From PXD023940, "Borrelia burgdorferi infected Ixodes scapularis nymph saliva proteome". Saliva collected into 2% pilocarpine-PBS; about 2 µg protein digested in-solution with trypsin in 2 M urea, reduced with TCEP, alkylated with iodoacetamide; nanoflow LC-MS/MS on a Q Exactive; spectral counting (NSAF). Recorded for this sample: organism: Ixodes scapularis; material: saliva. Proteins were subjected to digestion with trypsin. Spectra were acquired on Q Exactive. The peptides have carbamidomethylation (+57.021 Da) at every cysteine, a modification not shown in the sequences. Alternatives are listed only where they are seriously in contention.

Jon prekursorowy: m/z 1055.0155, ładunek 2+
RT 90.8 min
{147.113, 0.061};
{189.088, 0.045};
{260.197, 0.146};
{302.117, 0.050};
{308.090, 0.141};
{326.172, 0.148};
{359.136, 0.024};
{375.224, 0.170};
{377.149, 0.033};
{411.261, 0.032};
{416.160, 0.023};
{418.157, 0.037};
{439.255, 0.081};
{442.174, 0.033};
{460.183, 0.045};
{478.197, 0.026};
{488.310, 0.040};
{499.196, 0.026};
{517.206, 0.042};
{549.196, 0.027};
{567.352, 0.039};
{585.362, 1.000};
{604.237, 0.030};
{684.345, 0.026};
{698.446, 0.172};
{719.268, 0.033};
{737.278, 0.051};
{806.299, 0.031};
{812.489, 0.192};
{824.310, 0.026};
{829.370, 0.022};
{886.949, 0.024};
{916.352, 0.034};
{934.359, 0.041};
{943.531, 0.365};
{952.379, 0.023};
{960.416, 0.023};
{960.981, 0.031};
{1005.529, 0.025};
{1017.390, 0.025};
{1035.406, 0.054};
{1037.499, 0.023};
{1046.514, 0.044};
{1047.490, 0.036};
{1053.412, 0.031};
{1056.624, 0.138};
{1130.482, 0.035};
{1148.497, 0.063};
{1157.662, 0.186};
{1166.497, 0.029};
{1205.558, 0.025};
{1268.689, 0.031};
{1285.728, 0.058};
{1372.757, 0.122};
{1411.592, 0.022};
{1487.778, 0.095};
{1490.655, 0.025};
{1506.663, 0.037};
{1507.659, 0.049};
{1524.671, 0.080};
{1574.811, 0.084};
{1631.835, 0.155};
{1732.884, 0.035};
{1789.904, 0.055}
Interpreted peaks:
mz,ion
147.113,y1
260.197,y2
375.224,y3
488.310,y4
585.362,y5
698.446,y6
812.489,y7
943.531,y8
1056.624,y9
1157.662,y10
1285.728,y11
1372.757,y12
1487.778,y13
1574.811,y14
1631.835,y15
1732.884,y16
1789.904,y17
960.981,y18++
189.088,b2
377.149,b4
478.197,b5
737.278,b8
824.310,b9
1053.412,b11
1166.497,b12
1411.592,b14
1524.671,b15
567.352,y5-H2O
1268.689,y11-NH3
886.949,y17-NH3++
302.117,b3-H2O
359.136,b4-H2O
460.183,b5-H2O
517.206,b6-H2O
604.237,b7-H2O
719.268,b8-H2O
806.299,b9-H2O
934.359,b10-H2O
1035.406,b11-H2O
1148.497,b12-H2O
1506.663,b15-H2O
326.172,PID internal
418.157,SDSQ internal
439.255,LPID internal
1507.659,b15-H2O isotope
Leading candidate: TSMGTGSDSQTIMNLPIDLK
Confidence: firm, 99%
Elemental formula: C87H149N23O33S2
Calculated monoisotopic mass: 2108.0130 Da
Precursor error: +1.7 ppm
Bond coverage: 18 of 19
Protein match: Heme lipoprotein, putative (IscW_ISCW021710, B7Q407)
Position in protein: 894-913
Species: Ixodes scapularis
Measured neutral mass: 2108.016 Da
Order taken from the database: T1-S2